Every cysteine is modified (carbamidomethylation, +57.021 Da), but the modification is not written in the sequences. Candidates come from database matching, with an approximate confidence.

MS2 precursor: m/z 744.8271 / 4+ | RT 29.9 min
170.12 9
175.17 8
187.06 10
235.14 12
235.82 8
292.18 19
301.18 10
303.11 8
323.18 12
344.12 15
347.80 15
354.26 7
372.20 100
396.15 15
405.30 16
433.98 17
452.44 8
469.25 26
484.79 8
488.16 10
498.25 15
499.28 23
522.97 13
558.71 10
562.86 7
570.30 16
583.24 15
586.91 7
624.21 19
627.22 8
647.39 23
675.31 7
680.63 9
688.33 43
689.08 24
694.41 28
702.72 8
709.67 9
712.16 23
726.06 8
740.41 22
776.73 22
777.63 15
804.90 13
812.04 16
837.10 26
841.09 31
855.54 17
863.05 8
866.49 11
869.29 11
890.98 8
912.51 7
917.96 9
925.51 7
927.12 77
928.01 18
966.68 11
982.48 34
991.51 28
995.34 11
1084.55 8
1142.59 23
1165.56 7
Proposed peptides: {"RGSAPPQDGEEGDEEEGAEAEHEAPQVR": "99%"}
PTMs: none; Intensity explained: 53%; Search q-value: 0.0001; Source protein: Ribosome maturation factor RimP (rimP, A9W685); Protein positions: 179-206
Annotated peaks:
175.17	y1
235.14	b5²⁺
301.18	b3
347.80	b7²⁺
354.26	b4-H2O
372.20	b4
405.30	b8²⁺
433.98	b9²⁺
469.25	b5
498.25	b10²⁺
499.28	y4
562.86	b11²⁺
570.30	y5
583.24	y10²⁺
647.39	y12²⁺
694.41	b7
740.41	precursor-H2O⁴⁺
841.09	y15²⁺
866.49	b9
869.29	y24³⁺
927.12	y17²⁺
982.48	y18-H2O²⁺
991.51	y18²⁺
995.34	b10
1084.55	y20²⁺
1165.56	y10

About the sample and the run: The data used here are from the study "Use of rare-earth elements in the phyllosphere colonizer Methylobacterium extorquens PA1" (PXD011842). The sample comes from Methylorubrum extorquens PA1. Experimental condition: strain: PA1; material: bacterial cells. Protein cleavage by trypsin. MS/MS on Orbitrap Fusion, fragmentation by HCD. Low-resolution MS/MS; allow 0.5 m/z on fragment masses.